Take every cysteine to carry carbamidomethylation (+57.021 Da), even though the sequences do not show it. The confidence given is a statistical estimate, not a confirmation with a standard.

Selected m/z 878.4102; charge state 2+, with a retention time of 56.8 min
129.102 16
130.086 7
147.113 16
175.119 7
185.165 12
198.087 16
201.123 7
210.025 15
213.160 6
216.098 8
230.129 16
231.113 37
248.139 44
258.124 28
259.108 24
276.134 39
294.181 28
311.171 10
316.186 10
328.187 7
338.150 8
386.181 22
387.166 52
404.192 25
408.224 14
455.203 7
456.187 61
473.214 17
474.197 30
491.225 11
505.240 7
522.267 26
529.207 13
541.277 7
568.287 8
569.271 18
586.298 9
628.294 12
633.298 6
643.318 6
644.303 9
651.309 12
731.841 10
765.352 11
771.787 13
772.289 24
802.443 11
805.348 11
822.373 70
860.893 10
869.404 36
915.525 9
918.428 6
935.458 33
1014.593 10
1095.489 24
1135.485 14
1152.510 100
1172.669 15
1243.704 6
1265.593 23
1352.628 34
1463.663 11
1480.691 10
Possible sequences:
1) QFQSLGCLGNENNFK (99%)
PTMs: only the fixed ones
Precursor error: +0.7 ppm
Matched intensity: 71%
Bonds covered: 13 of 14
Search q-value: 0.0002
From protein: Uncharacterized protein (PLOB_00033633, A0ABN8P0M1)
Taxon: Porites lobata
Measured neutral mass: 1754.806 Da
Annotation:
ion	m/z
y1	147.11
y2	294.18
y3	408.22
y4	522.27
y5	651.31
y6	765.35
y7	822.37
y8	935.46
y9	1095.49
y10	1152.51
y11	1265.59
y11++	633.30
y12	1352.63
y13	1480.69
b2	276.13
b3	404.19
b4	491.23
y1-H2O	129.10
y1-NH3	130.09
y4-NH3	505.24
y7-NH3	805.35
y8-NH3	918.43
y10-NH3	1135.49
y13-NH3	1463.66
y13-H2O++	731.84
b2-H2O	258.12
b2-NH3	259.11
b3-H2O	386.18
b3-NH3	387.17
b4-H2O	473.21
b4-NH3	474.20
b5-H2O	586.30
b6-H2O	643.32
b6-NH3	644.30
a2	248.14
precursor-H2O++	869.40
int QS-H2O	198.09
int SL	201.12
int QS	216.10

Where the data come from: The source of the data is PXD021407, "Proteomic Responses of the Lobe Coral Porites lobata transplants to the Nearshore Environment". This one is from Porites lobata. Conditions of this sample: material: coral fragment; extract: host S9 post-mitochondrial protein fraction, tryptic digest. Digest: trypsin. Precursors were fragmented using HCD; instrument: Q Exactive.